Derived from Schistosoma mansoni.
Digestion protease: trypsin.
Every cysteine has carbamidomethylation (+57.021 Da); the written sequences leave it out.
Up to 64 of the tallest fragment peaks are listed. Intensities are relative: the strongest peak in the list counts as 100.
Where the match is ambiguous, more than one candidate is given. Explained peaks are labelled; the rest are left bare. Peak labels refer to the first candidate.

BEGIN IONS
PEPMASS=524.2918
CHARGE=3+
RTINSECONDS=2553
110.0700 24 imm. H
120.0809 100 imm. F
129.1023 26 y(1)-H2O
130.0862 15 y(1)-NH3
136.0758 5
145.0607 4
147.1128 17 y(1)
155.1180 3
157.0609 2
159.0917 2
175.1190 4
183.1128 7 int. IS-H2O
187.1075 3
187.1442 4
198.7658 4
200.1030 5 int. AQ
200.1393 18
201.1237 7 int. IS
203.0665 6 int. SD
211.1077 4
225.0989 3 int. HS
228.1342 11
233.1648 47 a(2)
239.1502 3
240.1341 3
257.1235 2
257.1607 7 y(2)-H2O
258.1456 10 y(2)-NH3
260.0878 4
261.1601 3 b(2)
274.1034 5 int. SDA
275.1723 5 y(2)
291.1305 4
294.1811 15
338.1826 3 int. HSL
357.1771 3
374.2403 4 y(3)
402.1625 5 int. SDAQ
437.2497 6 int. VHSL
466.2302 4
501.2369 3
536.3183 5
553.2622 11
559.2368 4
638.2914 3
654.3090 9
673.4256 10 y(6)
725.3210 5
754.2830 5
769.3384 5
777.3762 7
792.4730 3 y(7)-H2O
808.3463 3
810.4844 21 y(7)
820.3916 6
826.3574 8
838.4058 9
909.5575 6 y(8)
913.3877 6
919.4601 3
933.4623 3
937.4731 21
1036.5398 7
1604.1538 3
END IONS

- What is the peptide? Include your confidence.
  FISDAQVHSLVVQK (prob. 0.99)
Looks chimeric with: NLESDVSGDTSGDFK [z=3] - b(2) 228.1342, y(2) 294.1811, b(3) 357.1771, y(4) 466.2302, y(5) 553.2622, b(5) 559.2368, y(6) 654.3090, y(7) 769.3384, y(8) 826.3574, y(9) 913.3877